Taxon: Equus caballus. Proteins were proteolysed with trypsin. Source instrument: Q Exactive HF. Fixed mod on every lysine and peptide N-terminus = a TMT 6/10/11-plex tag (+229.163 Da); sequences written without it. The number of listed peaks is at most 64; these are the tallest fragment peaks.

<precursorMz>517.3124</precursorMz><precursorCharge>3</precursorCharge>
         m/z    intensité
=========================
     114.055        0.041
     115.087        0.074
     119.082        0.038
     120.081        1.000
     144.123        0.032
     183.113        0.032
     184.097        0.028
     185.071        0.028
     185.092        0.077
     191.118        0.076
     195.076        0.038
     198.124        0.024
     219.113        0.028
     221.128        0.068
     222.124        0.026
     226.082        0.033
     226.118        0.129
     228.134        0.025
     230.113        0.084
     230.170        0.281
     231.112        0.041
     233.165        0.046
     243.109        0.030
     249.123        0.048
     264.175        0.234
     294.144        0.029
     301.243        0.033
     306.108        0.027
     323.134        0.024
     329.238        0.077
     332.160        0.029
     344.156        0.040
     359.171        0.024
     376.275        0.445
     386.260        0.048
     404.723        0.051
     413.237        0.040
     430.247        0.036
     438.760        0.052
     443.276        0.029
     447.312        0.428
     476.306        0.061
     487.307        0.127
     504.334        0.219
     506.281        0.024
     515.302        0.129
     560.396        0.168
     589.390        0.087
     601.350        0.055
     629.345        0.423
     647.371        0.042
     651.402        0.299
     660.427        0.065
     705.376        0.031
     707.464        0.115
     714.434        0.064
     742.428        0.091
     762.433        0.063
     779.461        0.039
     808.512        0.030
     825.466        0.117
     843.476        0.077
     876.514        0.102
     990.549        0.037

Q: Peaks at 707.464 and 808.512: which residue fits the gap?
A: Between the peaks lies a gap of 101.048, matching threonine (T), for which the residue mass is 101.048.

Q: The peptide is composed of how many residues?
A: 10 residues.

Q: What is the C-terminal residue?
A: The residue is lysine (K).

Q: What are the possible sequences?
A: VGENITFIAK [high]

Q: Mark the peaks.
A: {"F immonium": 120.081, "internal TF-CO": 221.128, "internal NI": 228.134, "cleaved tag": 230.170, "internal TF-H2O": 231.112, "internal TF": 249.123, "a1": 301.243, "b1": 329.238, "y1": 376.275, "b2": 386.260, "y2": 447.312, "a3": 487.307, "b3": 515.302, "y3": 560.396, "a4": 601.350, "b4": 629.345, "y4": 707.464, "a5": 714.434, "b5": 742.428, "y5": 808.512, "b6-H2O": 825.466, "b6": 843.476, "b7": 990.549}

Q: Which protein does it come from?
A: Myosin-binding protein C, slow-type (MYBPC1, A0A3Q2L3W6), residues 108 to 117.

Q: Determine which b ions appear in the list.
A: b1, b2, b3, b4, b5, b6 and b7.